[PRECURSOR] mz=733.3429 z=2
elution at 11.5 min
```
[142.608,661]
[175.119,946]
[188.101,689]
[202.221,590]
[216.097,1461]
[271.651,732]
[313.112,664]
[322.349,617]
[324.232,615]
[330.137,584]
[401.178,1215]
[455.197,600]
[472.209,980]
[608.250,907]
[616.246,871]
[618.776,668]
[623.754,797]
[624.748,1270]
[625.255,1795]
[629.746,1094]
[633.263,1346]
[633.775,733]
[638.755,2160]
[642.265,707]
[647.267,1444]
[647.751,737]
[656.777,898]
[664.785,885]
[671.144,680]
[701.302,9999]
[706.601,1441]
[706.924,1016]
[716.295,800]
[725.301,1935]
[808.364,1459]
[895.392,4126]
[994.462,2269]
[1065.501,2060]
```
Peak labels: 188.10 is a2, 216.10 is b2, 313.11 is b3-NH3, 330.14 is b3, 401.18 is b4, 472.21 is b5, 808.36 is y7, 895.39 is y8, 994.46 is y9, 1065.50 is y10
Best candidate: NTNAAVSGNQGYRN
Estimated confidence: very likely
Modified residues: none | Molecular formula: C58H92N22O23 | Monoisotopic mass: 1464.6706 Da | Cleavages seen: 6 of 13 | Source protein: Cuticle collagen dpy-17 (dpy-17, Q20778) | Location: 339-352 | Taxon: Caenorhabditis elegans | Precursor neutral mass: 1464.671 Da | Order taken from the database: N1-T2, G8-N14

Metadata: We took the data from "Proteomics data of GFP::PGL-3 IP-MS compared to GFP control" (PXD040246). The sample originates from Caenorhabditis elegans. Sample conditions: material: embryos; treatment: heat stress (26 °C); extract: GFP-Trap immunoprecipitation. Protein digestion was performed with trypsin. Acquisition: HCD on Orbitrap Exploris 480.